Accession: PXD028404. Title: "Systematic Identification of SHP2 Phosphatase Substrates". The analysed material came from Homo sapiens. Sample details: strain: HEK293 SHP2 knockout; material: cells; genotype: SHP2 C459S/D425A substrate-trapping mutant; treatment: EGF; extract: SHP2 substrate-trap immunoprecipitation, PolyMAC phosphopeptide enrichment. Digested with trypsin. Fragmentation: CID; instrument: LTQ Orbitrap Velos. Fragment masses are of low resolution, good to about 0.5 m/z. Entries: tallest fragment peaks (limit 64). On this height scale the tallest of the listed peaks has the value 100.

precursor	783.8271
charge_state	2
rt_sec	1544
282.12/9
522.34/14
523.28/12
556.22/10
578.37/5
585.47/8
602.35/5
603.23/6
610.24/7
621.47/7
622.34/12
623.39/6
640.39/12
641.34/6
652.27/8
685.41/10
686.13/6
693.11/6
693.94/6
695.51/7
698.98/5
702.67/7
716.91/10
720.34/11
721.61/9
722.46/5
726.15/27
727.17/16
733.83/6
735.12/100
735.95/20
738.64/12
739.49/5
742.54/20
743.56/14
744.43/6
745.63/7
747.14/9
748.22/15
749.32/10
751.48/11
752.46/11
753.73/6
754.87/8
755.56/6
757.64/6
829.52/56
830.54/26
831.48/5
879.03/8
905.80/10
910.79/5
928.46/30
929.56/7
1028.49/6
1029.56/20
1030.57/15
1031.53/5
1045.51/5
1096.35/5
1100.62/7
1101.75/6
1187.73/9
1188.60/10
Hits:
* S[Phospho]PDSATVSGYDIM[Oxidation]K - very likely
PTMs: phosphorylation on S1 and oxidation on M13
Formula: C62H100N15O28PS
Mass error: +4.8 ppm
Intensity explained: 49%
Cleavages seen: 8 of 13
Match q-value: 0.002
Protein's organism: Homo sapiens
Order not shown by the fragments: S1-D3, D11-K14
Peaks accounted for: y4 522.34, y5 685.41, y6 742.54, y7 829.52, y8 928.46, y9 1029.56, y10 1100.62, y11 1187.73, b10 1045.51, b3-H3PO4 282.12, b6-H2O 621.47, b7-H3PO4 640.39, b7-H2O 720.34, precursor-H3PO4++ 735.12, b7-H3PO4 13C 641.34, y7 13C 830.54, y8 13C 929.56, y9 13C 1030.57, y10 13C 1101.75